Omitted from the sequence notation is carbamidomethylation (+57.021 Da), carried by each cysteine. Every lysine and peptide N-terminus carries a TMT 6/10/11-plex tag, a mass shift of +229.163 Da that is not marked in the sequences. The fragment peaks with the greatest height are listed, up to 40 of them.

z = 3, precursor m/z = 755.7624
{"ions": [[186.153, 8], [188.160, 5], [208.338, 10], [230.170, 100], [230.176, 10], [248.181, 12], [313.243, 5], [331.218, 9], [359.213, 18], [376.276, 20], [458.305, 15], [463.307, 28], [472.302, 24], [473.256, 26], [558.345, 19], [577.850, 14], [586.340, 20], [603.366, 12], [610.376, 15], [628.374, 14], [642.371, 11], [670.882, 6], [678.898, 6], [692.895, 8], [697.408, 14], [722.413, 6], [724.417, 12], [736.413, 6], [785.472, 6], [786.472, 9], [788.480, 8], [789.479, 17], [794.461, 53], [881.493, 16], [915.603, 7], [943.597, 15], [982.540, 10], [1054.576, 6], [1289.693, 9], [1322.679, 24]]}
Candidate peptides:
1. ENIKPNETSPSFSK 0.99
Chemical formula: C92[13C]12H168N21[15N]3O31; Calculated mass: 2264.2621 Da; Mass error: +1.4 ppm; Backbone bonds with an ion: 12 of 13; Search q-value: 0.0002; Neutral mass: 2264.265 Da; Order not shown by the fragments: P5-N6
Ion assignments:
m/z 230.170: tag ion
m/z 794.461: y5
m/z 463.307: y2
m/z 473.256: b2
m/z 472.302: b4²⁺
m/z 1322.679: y10
m/z 376.276: y1
m/z 586.340: b3
m/z 558.345: a3
m/z 359.213: b1
m/z 881.493: y6
m/z 610.376: y3
m/z 943.597: b4
m/z 697.408: y4
m/z 577.850: b6²⁺
m/z 642.371: b7²⁺
m/z 982.540: y7
m/z 331.218: a1
m/z 692.895: b8²⁺
m/z 915.603: a4
m/z 736.413: b9²⁺

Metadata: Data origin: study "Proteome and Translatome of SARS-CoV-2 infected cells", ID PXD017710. Sampled organism(s): Homo sapiens. Sample conditions: run type: fraction series; material: cells; fraction: 5. The digesting enzyme was trypsin. For these measurements the instrument was Q Exactive HF and fragmentation was done by HCD.